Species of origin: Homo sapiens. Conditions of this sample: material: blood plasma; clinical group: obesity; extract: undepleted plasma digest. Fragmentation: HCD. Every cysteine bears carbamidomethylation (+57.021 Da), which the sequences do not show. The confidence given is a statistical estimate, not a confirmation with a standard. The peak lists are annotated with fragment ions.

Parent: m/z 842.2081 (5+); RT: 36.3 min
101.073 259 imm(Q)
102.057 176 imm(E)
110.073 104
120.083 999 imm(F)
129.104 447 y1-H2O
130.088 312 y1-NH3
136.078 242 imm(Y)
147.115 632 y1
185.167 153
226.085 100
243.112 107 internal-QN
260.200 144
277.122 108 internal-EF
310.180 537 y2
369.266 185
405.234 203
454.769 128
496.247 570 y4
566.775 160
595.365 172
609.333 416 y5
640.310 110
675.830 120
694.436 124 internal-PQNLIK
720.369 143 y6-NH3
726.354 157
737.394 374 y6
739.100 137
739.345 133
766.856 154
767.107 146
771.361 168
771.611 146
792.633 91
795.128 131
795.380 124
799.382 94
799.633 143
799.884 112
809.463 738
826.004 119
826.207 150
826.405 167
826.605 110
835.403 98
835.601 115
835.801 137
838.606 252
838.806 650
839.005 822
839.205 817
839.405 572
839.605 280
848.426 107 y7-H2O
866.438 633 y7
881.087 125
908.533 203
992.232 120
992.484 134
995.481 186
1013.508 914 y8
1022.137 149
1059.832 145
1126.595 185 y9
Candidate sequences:
* CYAKVFDEFKPLVEEPQNLIKQN[Deamidated]CELFEQLGEYK [15%]
* CYAKVFDEFKPLVEEPQN[Deamidated]LIKQNCELFEQLGEYK [15%]
* CYAKVFDEFKPLVEEPQNLIKQNCELFEQLGEYK at M+1 [15%]
* CYAKVFDEFKPLVEEPQNLIKQ[Deamidated]NCELFEQLGEYK [10%]
Precursor neutral mass: 4206.004 Da